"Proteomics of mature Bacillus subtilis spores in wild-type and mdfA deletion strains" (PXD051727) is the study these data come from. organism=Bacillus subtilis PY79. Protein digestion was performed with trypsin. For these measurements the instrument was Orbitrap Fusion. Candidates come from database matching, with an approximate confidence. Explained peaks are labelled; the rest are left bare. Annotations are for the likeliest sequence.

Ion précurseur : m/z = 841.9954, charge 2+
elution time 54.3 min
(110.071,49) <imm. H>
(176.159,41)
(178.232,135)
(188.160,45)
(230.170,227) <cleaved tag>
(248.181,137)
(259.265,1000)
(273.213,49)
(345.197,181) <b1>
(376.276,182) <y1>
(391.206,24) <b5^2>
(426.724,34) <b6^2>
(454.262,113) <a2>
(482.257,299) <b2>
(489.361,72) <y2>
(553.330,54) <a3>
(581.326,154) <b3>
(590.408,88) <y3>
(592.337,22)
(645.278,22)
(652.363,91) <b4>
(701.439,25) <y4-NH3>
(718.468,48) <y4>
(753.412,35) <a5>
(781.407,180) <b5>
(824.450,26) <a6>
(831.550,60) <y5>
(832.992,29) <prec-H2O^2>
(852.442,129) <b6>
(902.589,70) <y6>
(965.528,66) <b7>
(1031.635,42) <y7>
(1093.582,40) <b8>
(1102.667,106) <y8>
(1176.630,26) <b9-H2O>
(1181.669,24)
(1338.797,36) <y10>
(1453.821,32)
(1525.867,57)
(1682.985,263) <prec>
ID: [+229.1629]-DHVAEALQTLK[+229.1629]
Confidence: high, 99%
PTMs: a TMT 6/10/11-plex tag on the N-terminus and a TMT 6/10/11-plex tag on K11 | Chemical formula: C69[13C]8H129N17[15N]2O22 | Mass error: -0.4 ppm | Share of listed intensity explained: 64% | Bonds covered: 10 of 10 | Order not shown by the fragments: none